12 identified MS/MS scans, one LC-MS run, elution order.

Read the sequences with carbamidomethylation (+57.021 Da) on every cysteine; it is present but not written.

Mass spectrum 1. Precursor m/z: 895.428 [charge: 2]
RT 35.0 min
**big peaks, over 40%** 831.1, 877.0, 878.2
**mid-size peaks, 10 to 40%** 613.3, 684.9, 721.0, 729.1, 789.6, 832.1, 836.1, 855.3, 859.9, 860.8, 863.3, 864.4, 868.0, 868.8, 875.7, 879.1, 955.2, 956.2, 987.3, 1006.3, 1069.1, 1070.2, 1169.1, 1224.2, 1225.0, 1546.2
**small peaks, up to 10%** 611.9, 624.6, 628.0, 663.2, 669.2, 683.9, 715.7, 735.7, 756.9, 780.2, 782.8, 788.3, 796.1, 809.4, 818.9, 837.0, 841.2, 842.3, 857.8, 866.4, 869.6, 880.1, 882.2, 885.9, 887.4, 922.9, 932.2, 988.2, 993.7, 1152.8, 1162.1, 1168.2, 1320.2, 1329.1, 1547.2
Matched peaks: 628.0 y6, 729.1 y7, 955.2 y9, 1069.1 y10, 1168.2 y11, 721.0 b6, 932.2 b8, 1162.1 b10, 841.2 y8-NH3, 956.2 y9 isotope, 1070.2 y10 isotope
Potential peptides:
* VNM(+15.99)TCVNPETGVVEPK	probable
Bond coverage: 6 of 15 | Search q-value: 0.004

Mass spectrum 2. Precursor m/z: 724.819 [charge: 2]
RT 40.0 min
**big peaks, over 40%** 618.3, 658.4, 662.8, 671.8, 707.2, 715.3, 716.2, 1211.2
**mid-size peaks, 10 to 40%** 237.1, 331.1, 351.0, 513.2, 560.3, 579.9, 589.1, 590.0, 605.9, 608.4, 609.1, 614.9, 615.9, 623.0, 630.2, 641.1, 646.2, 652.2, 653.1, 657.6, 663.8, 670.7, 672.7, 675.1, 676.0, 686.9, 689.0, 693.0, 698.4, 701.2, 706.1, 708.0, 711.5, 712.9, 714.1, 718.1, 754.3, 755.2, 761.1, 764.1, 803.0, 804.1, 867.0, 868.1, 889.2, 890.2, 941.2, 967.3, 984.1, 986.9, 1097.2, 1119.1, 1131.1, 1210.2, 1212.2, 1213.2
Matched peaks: 331.1 y3, 646.2 y6, 761.1 y7, 889.2 y8, 618.3 y10(2+), 675.1 y11(2+), 560.3 b4, 803.0 b6, 804.1 b6 isotope
Potential peptides:
* VNCWQDPMSPSK	secure
Bond coverage: 6 of 11 | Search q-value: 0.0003

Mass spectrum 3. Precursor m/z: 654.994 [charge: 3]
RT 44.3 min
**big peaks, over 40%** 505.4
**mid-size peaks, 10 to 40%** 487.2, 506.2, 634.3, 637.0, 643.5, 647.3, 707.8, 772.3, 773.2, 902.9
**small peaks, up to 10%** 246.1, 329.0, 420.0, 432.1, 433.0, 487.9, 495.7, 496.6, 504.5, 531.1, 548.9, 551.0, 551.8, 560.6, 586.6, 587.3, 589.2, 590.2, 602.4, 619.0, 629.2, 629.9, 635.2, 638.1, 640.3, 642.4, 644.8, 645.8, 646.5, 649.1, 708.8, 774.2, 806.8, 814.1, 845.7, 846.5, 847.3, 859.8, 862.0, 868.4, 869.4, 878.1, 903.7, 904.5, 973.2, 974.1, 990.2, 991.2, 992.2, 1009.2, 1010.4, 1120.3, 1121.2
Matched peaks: 246.1 y2, 772.3 y14(2+), 902.9 y16(2+), 634.3 a6, 707.8 y13(2+) or b13-H2O(2+)
Potential peptides:
* GTNFEIEAKPEDTVADVK	secure
Bond coverage: 3 of 17 | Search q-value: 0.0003

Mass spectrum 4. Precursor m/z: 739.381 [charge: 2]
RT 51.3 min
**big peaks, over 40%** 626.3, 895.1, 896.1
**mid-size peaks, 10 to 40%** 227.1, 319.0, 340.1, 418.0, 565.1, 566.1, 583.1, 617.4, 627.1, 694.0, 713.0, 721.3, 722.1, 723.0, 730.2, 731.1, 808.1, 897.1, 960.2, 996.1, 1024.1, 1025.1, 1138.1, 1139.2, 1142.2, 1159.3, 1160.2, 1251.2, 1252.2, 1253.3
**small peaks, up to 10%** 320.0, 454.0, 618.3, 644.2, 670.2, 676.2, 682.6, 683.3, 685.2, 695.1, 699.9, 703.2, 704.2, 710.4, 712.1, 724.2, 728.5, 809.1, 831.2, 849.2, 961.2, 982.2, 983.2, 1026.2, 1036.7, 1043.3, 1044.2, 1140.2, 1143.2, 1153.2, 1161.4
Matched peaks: 319.0 y3, 418.0 y4, 694.0 y6, 808.1 y7, 895.1 y8, 1024.1 y9, 1138.1 y10, 1251.2 y11, 626.3 y11(2+), 682.6 y12(2+), 227.1 b2, 340.1 b3, 454.0 b4, 583.1 b5, 670.2 b6, 1159.3 b10, 676.2 y6-H2O, 1043.3 b9-NH3, 1142.2 b10-NH3, 565.1 y5 or b5-H2O, 730.2 parent-H2O(2+), 1139.2 y10 isotope, 1143.2 b10-NH3 isotope, 1160.2 b10 isotope, 1252.2 y11 isotope
Potential peptides:
* LLLNESNEFVGDK	secure
Bond coverage: 9 of 12 | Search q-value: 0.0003

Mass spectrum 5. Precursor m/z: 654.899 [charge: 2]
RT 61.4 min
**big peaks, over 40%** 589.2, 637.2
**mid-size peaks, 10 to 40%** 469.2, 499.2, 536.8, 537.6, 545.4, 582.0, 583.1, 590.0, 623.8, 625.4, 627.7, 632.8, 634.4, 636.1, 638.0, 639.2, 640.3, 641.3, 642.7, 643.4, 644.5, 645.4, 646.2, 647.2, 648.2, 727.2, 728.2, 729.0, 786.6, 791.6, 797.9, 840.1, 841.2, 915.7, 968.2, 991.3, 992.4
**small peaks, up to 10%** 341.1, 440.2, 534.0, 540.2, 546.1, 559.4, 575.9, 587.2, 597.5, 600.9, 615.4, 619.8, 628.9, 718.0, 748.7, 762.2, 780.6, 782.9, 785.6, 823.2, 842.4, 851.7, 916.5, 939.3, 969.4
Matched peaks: 727.2 y7, 840.1 y8, 968.2 y10, 341.1 b4, 469.2 b6, 582.0 b7, 589.2 y13-H2O(2+), 728.2 y7 isotope, 969.4 y10 isotope
Potential peptides:
* LGAVGAIAPEILGK	probable
Bond coverage: 3 of 13 | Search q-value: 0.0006

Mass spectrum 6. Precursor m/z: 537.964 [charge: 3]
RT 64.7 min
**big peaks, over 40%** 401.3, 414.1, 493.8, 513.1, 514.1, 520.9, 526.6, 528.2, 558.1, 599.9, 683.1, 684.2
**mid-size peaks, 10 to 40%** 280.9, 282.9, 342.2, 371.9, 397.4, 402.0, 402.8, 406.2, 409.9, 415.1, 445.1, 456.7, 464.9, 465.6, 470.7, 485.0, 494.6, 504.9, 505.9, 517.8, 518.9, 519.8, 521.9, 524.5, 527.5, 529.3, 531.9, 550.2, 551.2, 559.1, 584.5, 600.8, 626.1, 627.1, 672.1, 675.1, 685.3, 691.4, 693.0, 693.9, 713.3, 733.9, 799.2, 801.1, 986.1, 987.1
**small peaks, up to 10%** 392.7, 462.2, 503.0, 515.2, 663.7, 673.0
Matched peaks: 414.1 y4, 513.1 y5, 626.1 y6, 683.1 y7, 342.2 y7(2+), 406.2 y8(2+), 470.7 y9(2+), 528.2 y10(2+), 584.5 y11(2+), 691.4 y13(2+), 445.1 b4, 558.1 b5, 672.1 b6, 401.3 b7(2+), 464.9 b8(2+), 493.8 b9(2+), 550.2 b10(2+), 599.9 b11(2+), 531.9 parent-H2O(3+), 415.1 y4 isotope, 673.0 b6 isotope
Potential peptides:
* MVDVLNEQGIVPGIK	secure
Bond coverage: 9 of 14 | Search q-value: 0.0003

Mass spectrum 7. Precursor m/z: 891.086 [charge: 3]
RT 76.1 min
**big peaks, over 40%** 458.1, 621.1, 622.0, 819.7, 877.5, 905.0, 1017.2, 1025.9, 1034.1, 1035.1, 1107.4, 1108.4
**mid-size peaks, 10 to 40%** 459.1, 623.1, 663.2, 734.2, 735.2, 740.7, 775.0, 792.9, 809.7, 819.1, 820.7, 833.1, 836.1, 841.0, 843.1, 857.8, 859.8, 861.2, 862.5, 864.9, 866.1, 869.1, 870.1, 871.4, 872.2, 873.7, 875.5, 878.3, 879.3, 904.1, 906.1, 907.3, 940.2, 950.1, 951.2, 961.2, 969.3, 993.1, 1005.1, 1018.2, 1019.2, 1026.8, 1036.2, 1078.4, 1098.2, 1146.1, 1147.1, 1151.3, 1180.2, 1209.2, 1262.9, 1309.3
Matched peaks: 458.1 y4, 621.1 y5, 734.2 y6, 819.7 y15(2+), 940.2 y17(2+), 1005.1 y18(2+), 1078.4 y19(2+), 663.2 b6, 861.2 b16(2+), 905.0 b17(2+), 969.3 b18(2+), 1025.9 b19(2+), 1107.4 b20(2+), 1262.9 b23(2+), 1017.2 b9-NH3 or b19-H2O(2+), 459.1 y4 isotope, 622.0 y5 isotope
Potential peptides:
* GDQTNFEIEPSFGVEASELYPDVK	probable
Bond coverage: 10 of 23 | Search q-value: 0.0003

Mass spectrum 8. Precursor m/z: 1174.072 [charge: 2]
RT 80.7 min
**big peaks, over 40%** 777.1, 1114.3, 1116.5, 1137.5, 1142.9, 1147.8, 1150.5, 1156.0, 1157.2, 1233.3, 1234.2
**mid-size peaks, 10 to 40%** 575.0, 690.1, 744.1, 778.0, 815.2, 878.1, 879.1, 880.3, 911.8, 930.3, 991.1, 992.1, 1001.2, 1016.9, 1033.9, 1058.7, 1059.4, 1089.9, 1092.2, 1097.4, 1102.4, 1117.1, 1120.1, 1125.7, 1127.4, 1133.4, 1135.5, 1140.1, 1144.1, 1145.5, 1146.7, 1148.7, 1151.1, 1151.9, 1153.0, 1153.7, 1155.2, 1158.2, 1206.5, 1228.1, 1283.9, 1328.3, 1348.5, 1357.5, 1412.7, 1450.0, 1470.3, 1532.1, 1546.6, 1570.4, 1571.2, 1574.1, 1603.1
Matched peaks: 575.0 y5, 690.1 y6, 777.1 y7, 878.1 y8, 991.1 y9, 1233.3 y11, 744.1 b7, 815.2 b8, 930.3 b9, 1001.2 b10, 1114.3 b11, 1570.4 b15, 778.0 y7 isotope, 1234.2 y11 isotope, 1571.2 b15 isotope
Potential peptides:
* VLAMEAEADALNQLTSDELEGK	probable
Bond coverage: 10 of 21 | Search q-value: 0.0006

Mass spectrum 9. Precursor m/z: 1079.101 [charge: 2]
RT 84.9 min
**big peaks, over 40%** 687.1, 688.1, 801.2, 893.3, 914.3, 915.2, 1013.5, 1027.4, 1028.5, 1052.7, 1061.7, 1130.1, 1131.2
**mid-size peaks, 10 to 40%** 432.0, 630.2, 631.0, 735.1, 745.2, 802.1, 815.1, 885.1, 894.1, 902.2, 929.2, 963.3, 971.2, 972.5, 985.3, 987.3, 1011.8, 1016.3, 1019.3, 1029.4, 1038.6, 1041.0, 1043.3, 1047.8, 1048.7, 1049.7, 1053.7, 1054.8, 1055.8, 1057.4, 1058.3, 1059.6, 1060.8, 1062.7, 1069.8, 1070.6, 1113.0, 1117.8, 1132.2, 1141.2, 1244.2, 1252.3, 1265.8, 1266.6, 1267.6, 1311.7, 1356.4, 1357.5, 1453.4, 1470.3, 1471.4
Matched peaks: 432.0 y4, 687.1 y7, 801.2 y8, 902.2 y9, 1016.3 y10, 1130.1 y12, 815.1 b8, 914.3 b9, 1027.4 b10, 1356.4 b14, 1069.8 parent-H2O(2+), 688.1 y7 isotope, 802.1 y8 isotope, 1131.2 y12 isotope, 1357.5 b14 isotope
Potential peptides:
* IVAAYLLAVLGGNTNPSAGDLK	probable
Bond coverage: 8 of 21 | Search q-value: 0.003

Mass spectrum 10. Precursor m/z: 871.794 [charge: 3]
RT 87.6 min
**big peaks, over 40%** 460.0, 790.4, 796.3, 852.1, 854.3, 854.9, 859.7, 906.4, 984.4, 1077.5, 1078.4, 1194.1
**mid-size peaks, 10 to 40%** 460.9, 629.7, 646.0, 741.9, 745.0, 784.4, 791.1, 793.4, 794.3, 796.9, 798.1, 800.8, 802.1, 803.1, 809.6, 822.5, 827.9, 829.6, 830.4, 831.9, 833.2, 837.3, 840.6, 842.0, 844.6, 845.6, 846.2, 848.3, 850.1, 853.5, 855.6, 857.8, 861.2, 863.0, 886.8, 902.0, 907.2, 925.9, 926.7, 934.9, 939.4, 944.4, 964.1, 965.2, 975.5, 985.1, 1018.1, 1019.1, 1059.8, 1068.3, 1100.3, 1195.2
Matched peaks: 460.0 y4, 646.0 y5, 745.0 y6, 802.1 y7, 1018.1 y9, 1194.1 y23(2+), 1100.3 b11, 741.9 b15(2+), 855.6 b17(2+), 906.4 b18(2+), 934.9 b19(2+), 984.4 b20(2+), 1077.5 b21(2+), 975.5 b20-H2O(2+), 460.9 y4 isotope
Potential peptides:
* LLPTSTSEGDVIIGVLDTGVWPESK	probable
Bond coverage: 9 of 24 | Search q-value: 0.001

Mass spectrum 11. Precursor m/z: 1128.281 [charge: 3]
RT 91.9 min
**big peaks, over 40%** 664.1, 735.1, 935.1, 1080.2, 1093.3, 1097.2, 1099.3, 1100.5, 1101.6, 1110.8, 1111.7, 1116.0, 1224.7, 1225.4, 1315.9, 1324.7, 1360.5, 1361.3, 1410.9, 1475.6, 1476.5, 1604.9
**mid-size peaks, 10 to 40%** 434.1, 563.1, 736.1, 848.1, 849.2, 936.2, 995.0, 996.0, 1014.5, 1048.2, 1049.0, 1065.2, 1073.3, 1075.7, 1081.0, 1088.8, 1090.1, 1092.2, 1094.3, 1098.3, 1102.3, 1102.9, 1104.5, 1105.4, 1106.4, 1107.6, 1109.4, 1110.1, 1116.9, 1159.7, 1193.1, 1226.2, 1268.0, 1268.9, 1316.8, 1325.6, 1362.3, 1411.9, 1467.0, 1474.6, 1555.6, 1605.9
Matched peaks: 434.1 y3, 563.1 y4, 664.1 y5, 735.1 y6, 848.1 y7, 935.1 y8, 1048.2 y9, 995.0 b18(2+), 1088.8 b20(2+), 1224.7 b23(2+), 1268.0 b24(2+), 1324.7 b25(2+), 1360.5 b26(2+), 1410.9 b27(2+), 1555.6 b29(2+), 1604.9 b30(2+), 1102.3 y10-NH3, 1109.4 b10-NH3, 1475.6 b28(2+) or y14-H2O, 736.1 y6 isotope, 849.2 y7 isotope, 936.2 y8 isotope
Potential peptides:
* KGQITNILEENVVQPLLVSTSAISLATECVR	probable
Bond coverage: 11 of 30 | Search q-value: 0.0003

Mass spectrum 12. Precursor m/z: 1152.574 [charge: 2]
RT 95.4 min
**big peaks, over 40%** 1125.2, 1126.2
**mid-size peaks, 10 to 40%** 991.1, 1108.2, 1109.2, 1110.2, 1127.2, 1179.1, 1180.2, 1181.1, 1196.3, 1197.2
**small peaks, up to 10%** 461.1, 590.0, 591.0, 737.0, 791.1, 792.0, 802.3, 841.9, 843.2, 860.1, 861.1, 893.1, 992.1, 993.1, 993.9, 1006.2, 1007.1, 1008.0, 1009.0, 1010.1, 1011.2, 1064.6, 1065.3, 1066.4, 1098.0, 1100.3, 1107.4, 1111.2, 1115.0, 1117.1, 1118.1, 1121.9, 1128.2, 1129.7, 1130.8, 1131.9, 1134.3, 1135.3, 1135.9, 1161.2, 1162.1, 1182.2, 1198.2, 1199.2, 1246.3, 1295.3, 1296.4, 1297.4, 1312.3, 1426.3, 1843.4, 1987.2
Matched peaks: 461.1 y5, 802.3 y8, 1125.2 y11, 1196.3 y12, 1295.3 y13, 1426.3 y14, 590.0 b5, 791.1 b7, 1009.0 b9, 1108.2 b10, 1179.1 b11, 1107.4 y11-H2O, 860.1 b8-H2O, 991.1 b9-H2O, 1161.2 b11-H2O, 1162.1 b11-NH3, 591.0 b5 isotope, 1109.2 b10 isotope, 1126.2 y11 isotope, 1180.2 b11 isotope, 1197.2 y12 isotope
Potential peptides:
* (+42.01)-MLGVFNSSMVAPPEELVAAGSR	probable
Bond coverage: 8 of 21 | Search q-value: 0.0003

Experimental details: Peptides were produced with trypsin as the protease. The fragments were produced by CID. Fragment masses are of low resolution, good to about 0.5 m/z.